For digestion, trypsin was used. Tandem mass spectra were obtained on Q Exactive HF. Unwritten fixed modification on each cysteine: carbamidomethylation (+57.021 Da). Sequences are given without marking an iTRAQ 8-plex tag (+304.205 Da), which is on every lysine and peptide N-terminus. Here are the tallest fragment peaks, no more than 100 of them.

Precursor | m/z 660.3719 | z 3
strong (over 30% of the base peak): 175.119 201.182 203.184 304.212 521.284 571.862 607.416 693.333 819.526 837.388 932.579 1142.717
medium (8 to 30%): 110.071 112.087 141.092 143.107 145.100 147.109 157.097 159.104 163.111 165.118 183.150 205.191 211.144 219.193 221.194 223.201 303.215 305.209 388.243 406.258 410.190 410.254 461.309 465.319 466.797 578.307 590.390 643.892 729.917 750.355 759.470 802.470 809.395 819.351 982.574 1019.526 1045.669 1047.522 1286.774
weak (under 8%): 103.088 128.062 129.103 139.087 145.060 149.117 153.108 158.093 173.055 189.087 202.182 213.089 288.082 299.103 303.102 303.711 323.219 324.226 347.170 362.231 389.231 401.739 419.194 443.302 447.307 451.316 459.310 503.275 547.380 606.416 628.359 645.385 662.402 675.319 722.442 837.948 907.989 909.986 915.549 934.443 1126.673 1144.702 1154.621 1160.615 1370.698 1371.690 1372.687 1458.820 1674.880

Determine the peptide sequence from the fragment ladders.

The precursor, m/z 660.3719 with charge state 3+, has neutral mass 1978.094 Da.

y series read C-terminus first; origin at water plus a proton (19.018):
y1 175.119: +156.101 = R
y2 607.416: +432.297 = K(+304.21)
y3 722.442: +115.026 = D
y5 932.579: +210.137 = tentatively L/I + P, order unknown
y6 1045.669: +113.090 = L/I
y7 1142.717: +97.048 = P
y9 1286.774: +144.057 = tentatively G + S, order unknown
y11 1458.820: +172.046 = tentatively D + G, order unknown
How far from the last y ion to MH+? 520.28 = tentatively D + T, or E + S, after taking off the terminal +304.21, order unknown

From a start of one proton (1.007), the b ions read from the N-terminal end:
b1 406.258: +405.251 = T with the terminal +304.21
b2 521.284: +115.026 = D
b3 578.307: +57.023 = G
b4 693.333: +115.026 = D
b5 750.355: +57.022 = G
b6 837.388: +87.033 = S
b7 934.443: +97.055 = P
b8 1047.522: +113.079 = L/I
b9 1160.615: +113.093 = L/I
b11 1372.687: +212.072 = tentatively D + P, order unknown
Delta mass, final b ion to full peptide (MH+ minus water): 588.40 = tentatively K(+304.21) + R, order unknown

From b 1160.615, y 722.442 and the neutral mass: 97.05 = P

The peptide matched here is TDGDGSPILPDKR; its mass is calculated as 1978.094 Da. The ladders do not distinguish L from I.

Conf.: confident
Fragment assignments:
* 112.087 = R-NH3 immonium
* 145.060 = GS internal
* 158.093 = y1-NH3+
* 173.055 = DG internal
* 175.119 = y1+
* 183.150 = PI-CO internal
* 211.144 = PI internal
* 288.082 = DGD internal
* 304.212 = y2++
* 324.226 = PIL internal
* 401.739 = y4-NH3++
* 406.258 = b1+
* 410.254 = y4++
* 466.797 = y5++
* 503.275 = b2-H2O+
* 521.284 = b2+
* 571.862 = y7++
* 578.307 = b3+
* 590.390 = y2-NH3+
* 607.416 = y2+
* 643.892 = y9++
* 645.385 = PDK internal
* 675.319 = b4-H2O+
* 693.333 = b4+
* 722.442 = y3+
* 729.917 = y11++
* 750.355 = b5+
* 802.470 = y4-NH3+
* 809.395 = a6+
* 837.388 = b6+
* 915.549 = y5-NH3+
* 932.579 = y5+
* 934.443 = b7+
* 1019.526 = a8+
* 1045.669 = y6+
* 1047.522 = b8+
* 1142.717 = y7+
* 1160.615 = b9+
* 1286.774 = y9+
* 1372.687 = b11+
* 1458.820 = y11+